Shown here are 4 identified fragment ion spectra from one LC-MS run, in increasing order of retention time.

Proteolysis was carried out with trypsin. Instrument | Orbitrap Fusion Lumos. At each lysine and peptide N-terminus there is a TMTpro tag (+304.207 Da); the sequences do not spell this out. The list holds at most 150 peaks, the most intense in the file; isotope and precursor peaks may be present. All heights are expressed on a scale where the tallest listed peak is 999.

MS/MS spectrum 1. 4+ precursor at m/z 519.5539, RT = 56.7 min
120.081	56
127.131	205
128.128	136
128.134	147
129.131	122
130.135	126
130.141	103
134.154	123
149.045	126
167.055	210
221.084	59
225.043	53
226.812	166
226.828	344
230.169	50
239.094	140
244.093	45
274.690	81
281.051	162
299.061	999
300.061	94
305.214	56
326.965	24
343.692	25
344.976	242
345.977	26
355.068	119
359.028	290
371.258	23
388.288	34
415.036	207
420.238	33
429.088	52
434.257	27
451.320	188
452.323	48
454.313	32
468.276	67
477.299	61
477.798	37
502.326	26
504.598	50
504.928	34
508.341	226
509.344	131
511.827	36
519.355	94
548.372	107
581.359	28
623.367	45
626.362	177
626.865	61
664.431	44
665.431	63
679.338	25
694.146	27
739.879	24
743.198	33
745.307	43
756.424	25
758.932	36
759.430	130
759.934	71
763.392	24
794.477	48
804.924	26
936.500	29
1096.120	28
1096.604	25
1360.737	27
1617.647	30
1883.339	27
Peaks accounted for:
451.320,y1
548.372,y2
274.690,y2^2+
454.313,b3^2+
511.827,b4^2+
626.362,b6^2+
120.081,Imm-F
305.214,tag ion
127.131,reporter ion
128.128,reporter ion
128.134,reporter ion
129.131,reporter ion
130.135,reporter ion
130.141,reporter ion
134.154,reporter ion
452.323,y1 M+1
626.865,b6^2+ M+1
Peptide call: GKIDNDFEPK
Confidence: 90%

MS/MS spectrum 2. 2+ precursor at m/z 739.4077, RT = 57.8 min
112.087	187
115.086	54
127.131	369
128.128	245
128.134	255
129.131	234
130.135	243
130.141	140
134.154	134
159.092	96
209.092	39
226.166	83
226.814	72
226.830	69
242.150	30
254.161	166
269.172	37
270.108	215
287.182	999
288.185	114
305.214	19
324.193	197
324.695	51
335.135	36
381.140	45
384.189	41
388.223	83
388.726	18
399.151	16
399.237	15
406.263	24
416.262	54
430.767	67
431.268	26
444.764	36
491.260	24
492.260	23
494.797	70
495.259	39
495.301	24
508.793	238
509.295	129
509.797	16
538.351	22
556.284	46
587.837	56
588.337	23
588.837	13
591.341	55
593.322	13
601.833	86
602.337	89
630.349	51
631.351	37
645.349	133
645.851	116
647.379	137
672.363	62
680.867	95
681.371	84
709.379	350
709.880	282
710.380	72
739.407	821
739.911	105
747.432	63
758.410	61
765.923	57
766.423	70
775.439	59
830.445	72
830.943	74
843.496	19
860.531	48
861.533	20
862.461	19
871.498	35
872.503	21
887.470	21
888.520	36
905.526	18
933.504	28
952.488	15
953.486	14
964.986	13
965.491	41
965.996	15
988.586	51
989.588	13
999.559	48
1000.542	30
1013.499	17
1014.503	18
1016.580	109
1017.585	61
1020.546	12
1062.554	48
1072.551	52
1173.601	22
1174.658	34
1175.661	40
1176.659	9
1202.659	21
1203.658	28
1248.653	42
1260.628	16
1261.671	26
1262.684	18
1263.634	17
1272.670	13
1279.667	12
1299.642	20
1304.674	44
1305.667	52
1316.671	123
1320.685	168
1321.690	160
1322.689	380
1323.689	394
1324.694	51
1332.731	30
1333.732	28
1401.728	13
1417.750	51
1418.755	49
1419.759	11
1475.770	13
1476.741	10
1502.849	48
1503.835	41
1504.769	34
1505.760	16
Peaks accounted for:
416.262,y3
887.470,y7
1072.551,y9
406.263,b1
591.341,b3
747.432,b5
933.504,b6
1062.554,b7
399.237,y3-NH3
739.407,precursor^2+
112.087,Imm-R-NH3
159.092,Imm-W
305.214,tag ion
127.131,reporter ion
128.128,reporter ion
128.134,reporter ion
129.131,reporter ion
130.135,reporter ion
130.141,reporter ion
134.154,reporter ion
739.911,precursor^2+ M+1
Peptide call: TGQVGWELQR
Confidence: 90%

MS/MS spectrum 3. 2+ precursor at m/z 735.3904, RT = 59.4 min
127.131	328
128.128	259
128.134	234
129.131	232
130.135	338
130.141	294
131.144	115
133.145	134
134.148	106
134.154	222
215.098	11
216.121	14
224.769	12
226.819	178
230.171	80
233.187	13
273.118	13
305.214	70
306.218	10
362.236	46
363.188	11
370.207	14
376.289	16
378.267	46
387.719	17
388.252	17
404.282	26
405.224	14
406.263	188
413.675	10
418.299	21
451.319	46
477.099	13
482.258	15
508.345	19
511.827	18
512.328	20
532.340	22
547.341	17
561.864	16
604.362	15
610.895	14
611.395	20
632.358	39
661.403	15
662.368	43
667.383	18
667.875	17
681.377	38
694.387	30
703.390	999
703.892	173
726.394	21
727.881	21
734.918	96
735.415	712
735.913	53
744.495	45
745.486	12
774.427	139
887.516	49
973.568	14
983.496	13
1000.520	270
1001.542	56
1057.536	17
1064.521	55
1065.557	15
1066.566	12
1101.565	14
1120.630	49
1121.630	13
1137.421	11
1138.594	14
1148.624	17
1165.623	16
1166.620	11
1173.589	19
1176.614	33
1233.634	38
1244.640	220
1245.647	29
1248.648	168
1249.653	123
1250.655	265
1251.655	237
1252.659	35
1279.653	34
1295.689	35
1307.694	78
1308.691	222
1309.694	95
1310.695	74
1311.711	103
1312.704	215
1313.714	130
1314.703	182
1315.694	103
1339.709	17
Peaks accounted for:
1064.521,y9
406.263,b1
632.358,b3
703.390,b4
774.427,b5
887.516,b6
1001.542,b7
1148.624,b8
405.224,y3-CH4SO
1000.520,y9-CH4SO
378.267,a1
604.362,a3
973.568,a7
1120.630,a8
726.394,precursor-H2O^2+
370.207,int AALN
482.258,int PEAAL
305.214,tag ion
127.131,reporter ion
128.128,reporter ion
128.134,reporter ion
129.131,reporter ion
130.135,reporter ion
130.141,reporter ion
131.144,reporter ion
133.145,reporter ion
134.148,reporter ion
134.154,reporter ion
306.218,tag ion M+1
1121.630,a8 M+1
Peptide call: TPEAALNFM[+15.9949]R
Confidence: 99%

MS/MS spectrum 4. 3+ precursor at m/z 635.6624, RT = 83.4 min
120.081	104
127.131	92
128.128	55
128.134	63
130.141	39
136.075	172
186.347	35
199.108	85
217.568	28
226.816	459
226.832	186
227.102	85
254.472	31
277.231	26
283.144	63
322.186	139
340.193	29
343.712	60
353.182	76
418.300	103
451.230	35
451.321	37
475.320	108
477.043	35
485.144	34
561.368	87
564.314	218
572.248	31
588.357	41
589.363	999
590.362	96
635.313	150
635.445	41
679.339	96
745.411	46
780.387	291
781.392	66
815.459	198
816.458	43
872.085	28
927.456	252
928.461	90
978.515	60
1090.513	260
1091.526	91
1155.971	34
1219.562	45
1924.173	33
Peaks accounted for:
322.186,y2
451.230,y3
564.314,y4
679.339,y5
780.387,y6
927.456,y7
1090.513,y8
1219.562,y9
418.300,b1
475.320,b2
589.363,b3
815.459,b5
978.515,b6
561.368,a3
199.108,int PE-CO
227.102,int PE
120.081,Imm-F
136.075,Imm-Y
127.131,reporter ion
128.128,reporter ion
128.134,reporter ion
130.141,reporter ion
590.362,b3 M+1
781.392,y6 M+1
816.458,b5 M+1
928.461,y7 M+1
Peptide call: IGNPEYFTDIEFR
Confidence: 99%